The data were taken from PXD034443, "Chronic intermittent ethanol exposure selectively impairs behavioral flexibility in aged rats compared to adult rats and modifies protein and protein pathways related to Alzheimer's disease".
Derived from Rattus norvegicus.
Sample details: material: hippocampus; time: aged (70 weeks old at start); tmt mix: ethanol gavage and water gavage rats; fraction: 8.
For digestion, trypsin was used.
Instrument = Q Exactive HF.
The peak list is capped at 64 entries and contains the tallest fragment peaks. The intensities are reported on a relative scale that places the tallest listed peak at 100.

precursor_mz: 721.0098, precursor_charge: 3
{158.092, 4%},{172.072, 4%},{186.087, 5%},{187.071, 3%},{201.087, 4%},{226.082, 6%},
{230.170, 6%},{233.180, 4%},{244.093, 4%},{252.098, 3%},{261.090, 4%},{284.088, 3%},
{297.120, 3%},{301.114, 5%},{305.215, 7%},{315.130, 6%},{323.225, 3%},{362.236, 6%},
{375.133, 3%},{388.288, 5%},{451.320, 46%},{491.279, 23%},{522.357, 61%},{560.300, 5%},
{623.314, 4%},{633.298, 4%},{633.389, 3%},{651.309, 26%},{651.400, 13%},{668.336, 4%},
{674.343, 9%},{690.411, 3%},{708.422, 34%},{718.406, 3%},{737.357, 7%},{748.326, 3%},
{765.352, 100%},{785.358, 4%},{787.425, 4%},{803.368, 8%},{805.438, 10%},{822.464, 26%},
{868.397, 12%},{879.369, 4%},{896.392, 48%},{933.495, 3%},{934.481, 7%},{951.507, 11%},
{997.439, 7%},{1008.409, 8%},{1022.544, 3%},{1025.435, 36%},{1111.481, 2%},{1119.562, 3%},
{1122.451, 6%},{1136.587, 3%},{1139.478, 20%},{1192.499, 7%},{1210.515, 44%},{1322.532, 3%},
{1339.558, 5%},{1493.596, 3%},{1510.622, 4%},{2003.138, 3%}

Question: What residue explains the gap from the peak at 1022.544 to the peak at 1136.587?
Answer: Gap of 114.043 observed, consistent with residue mass 114.043 for asparagine (N).

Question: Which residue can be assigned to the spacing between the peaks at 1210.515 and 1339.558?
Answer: Gap of 129.043 observed, consistent with residue mass 129.043 for glutamate (E).

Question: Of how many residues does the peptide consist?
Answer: A total of 14 residues.

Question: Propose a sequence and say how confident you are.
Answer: [TMTpro]-GEC[Carbamidomethyl]NMENAENGEAK[TMTpro] (near certain)

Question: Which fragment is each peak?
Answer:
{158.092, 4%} NA-CO internal,{172.072, 4%} NG internal,{186.087, 5%} NA internal,{187.071, 3%} GE internal,{201.087, 4%} AE internal,{226.082, 6%} EN-H2O internal,
{230.170, 6%} ?,{233.180, 4%} ?,{244.093, 4%} EN internal,{252.098, 3%} ?,{261.090, 4%} ME internal,{284.088, 3%} ?,
{297.120, 3%} ENA-H2O internal,{301.114, 5%} ENG internal,{305.215, 7%} whole tag,{315.130, 6%} ENA internal,{323.225, 3%} ?,{362.236, 6%} b1,
{375.133, 3%} NME internal,{388.288, 5%} ?,{451.320, 46%} y1,{491.279, 23%} b2,{522.357, 61%} y2,{560.300, 5%} ?,
{623.314, 4%} a3,{633.298, 4%} b3-H2O,{633.389, 3%} y3-H2O,{651.309, 26%} b3,{651.400, 13%} y3,{668.336, 4%} ?,
{674.343, 9%} ?,{690.411, 3%} y4-H2O,{708.422, 34%} y4,{718.406, 3%} ?,{737.357, 7%} a4,{748.326, 3%} b4-NH3,
{765.352, 100%} b4,{785.358, 4%} ?,{787.425, 4%} ?,{803.368, 8%} ?,{805.438, 10%} y5-NH3,{822.464, 26%} y5,
{868.397, 12%} a5,{879.369, 4%} b5-NH3,{896.392, 48%} b5,{933.495, 3%} y6-H2O,{934.481, 7%} y6-NH3,{951.507, 11%} y6,
{997.439, 7%} a6,{1008.409, 8%} b6-NH3,{1022.544, 3%} y7,{1025.435, 36%} b6,{1111.481, 2%} a7,{1119.562, 3%} y8-NH3,
{1122.451, 6%} b7-NH3,{1136.587, 3%} y8,{1139.478, 20%} b7,{1192.499, 7%} b8-H2O,{1210.515, 44%} b8,{1322.532, 3%} b9-NH3,
{1339.558, 5%} b9,{1493.596, 3%} b11-NH3,{1510.622, 4%} b11,{2003.138, 3%} ?

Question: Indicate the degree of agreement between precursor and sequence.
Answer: theoretical_mz=721.0097; error=+0.1 ppm.

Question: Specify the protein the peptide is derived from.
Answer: High mobility group nucleosome-binding domain-containing protein 5 (Hmgn5, B4F777), residues 70 to 83; it is shared, with other genes numbering 3.